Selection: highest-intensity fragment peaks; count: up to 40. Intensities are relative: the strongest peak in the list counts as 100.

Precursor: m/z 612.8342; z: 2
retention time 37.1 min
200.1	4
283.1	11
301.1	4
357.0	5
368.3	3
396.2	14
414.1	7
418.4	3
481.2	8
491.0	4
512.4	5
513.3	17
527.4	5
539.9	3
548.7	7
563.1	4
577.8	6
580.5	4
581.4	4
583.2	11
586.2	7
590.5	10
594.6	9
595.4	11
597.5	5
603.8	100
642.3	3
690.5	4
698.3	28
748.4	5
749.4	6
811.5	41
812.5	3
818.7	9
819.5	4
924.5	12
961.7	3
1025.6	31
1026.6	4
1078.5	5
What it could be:
#1 (cam)-AATIIDAEHVK, probability 80%
Measured neutral mass: 1223.654 Da
Peaks accounted for: 512.4 = y4, 583.2 = y5, 698.3 = y6, 811.5 = y7, 924.5 = y8, 1025.6 = y9, 513.3 = y9^2, 200.1 = b2, 301.1 = b3, 414.1 = b4, 527.4 = b5, 642.3 = b6, 283.1 = b3-18, 396.2 = b4-18, 961.7 = b9-18, 603.8 = prec-18^2, 812.5 = y7 M+1, 1026.6 = y9 M+1

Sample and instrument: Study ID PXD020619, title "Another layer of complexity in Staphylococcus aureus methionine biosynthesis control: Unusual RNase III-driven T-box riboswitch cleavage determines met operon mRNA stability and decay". Derived from Staphylococcus aureus subsp. aureus str. Newman. Sample details: strain: Newman; material: cells; medium: chemically defined medium without methionine; treatment: methionine addition after methionine deprivation; dose: 10 mM methionine; time: 240 min after methionine addition; method: Orbitrap Elite, label-free. For digestion, trypsin was used. The method of fragmentation was CID. Expect fragment mass errors of up to 0.5 m/z.